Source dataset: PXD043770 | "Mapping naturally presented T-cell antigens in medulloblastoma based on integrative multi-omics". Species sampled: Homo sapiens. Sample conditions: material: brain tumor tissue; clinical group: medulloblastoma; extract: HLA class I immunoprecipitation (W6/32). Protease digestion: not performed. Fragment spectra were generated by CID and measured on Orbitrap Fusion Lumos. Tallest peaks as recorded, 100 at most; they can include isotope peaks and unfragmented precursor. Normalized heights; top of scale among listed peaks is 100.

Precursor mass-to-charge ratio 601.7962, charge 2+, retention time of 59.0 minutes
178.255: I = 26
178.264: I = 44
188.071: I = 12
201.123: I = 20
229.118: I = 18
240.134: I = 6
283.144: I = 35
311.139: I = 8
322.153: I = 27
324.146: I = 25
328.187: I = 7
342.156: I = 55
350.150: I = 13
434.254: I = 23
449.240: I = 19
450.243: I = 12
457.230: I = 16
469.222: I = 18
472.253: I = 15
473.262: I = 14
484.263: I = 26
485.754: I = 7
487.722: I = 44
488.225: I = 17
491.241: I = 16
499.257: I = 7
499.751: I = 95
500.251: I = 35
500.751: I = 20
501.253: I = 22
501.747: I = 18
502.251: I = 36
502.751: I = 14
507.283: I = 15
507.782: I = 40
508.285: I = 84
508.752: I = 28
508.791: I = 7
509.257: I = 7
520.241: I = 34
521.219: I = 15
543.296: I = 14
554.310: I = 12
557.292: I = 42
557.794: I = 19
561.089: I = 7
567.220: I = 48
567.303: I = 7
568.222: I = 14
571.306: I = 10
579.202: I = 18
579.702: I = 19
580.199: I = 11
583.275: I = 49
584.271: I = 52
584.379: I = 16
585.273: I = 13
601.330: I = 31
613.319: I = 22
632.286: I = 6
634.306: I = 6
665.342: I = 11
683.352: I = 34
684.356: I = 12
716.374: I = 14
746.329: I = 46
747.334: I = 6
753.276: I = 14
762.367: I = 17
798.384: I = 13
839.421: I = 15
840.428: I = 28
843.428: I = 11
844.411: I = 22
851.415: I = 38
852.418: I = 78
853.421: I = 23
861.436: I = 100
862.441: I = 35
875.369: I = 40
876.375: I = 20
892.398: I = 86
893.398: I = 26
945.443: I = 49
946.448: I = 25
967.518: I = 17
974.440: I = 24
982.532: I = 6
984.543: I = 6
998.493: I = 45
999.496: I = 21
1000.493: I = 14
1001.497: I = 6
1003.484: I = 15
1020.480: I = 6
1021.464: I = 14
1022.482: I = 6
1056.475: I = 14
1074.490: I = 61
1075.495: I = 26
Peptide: KEFDELVHW
Confidence: 0.99
Theoretical neutral mass: 1201.5768 Da
Matched intensity: 35%
Bonds covered: 8 of 8
Source protein: Probable ATP-dependent RNA helicase DDX60 (DDX60, Q8IY21)
What each peak is:
b7: 861.436
b8²⁺: 499.751
y8: 1074.490
y2: 342.156
y7: 945.443
b8: 998.493
b7 iso1: 862.441
b8²⁺ iso1: 500.251
b4: 520.241
y5: 683.352
y8 iso1: 1075.495
y2-H2O: 324.146
y7 iso1: 946.448
b8²⁺ iso3: 501.253
b7-NH3: 844.411
b8 iso1: 999.496
b8²⁺ iso2: 500.751
b6: 762.367
int(DELV): 457.230
b8-NH3²⁺: 491.241
b8 iso2: 1000.493
y8-H2O: 1056.475
y6: 798.384
y4: 554.310
y5 iso1: 684.356
b7-H2O: 843.428
y5-H2O: 665.342
b8 iso3: 1001.497
b2-H2O: 240.134